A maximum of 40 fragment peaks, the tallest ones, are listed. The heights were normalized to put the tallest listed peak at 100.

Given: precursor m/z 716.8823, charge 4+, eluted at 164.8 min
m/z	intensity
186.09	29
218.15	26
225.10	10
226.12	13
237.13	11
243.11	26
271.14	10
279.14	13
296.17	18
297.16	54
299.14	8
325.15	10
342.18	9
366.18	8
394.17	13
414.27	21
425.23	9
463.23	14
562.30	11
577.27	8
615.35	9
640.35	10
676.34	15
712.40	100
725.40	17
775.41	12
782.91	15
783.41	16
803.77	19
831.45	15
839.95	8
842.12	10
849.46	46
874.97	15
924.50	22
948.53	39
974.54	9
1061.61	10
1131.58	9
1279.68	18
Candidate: ANGVNPVEHVVALDGLSMIVHPSNPVAK
Match confidence: 0.99
Modified residues: none | Chemical formula: C126H206N36O38S | Calculated monoisotopic mass: 2863.5014 Da | Mass error: -0.5 ppm | Share of listed intensity explained: 75% | Bonds covered: 16 of 27 | Organism: Chlorobaculum tepidum | Order taken from the database: A1-N2, P6-V10, A12-L13, G15-L16, S17-M18, S23-N24, P25-V26, A27-K28
Interpreted peaks:
186.09	29	b2
218.15	26	y2
225.10	10	b3-H2O
226.12	13	n/a
237.13	11	internal-HV
243.11	26	b3
271.14	10	internal-NGV
279.14	13	n/a
296.17	18	n/a
297.16	54	n/a
299.14	8	internal-PSN
325.15	10	b4-NH3
342.18	9	b4
366.18	8	internal-VEH
394.17	13	n/a
414.27	21	y4
425.23	9	y8 2+
463.23	14	internal-PVEH
562.30	11	internal-PVEHV
577.27	8	n/a
615.35	9	y6
640.35	10	y12 2+
676.34	15	n/a
712.40	100	y7
725.40	17	y14 2+
775.41	12	n/a
782.91	15	y15 2+
783.41	16	y15 2+ isotope
803.77	19	y23 3+
831.45	15	y8-H2O
839.95	8	n/a
842.12	10	n/a
849.46	46	y8
874.97	15	y17 2+
924.50	22	y18 2+
948.53	39	y9
974.54	9	n/a
1061.61	10	y10
1131.58	9	n/a
1279.68	18	y12

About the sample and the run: The origin of the sample is Chlorobaculum tepidum TLS. Recorded for this sample: material: whole cell lysate; time: 40 hours post incubation. The digest was prepared with trypsin. Fragmentation by HCD.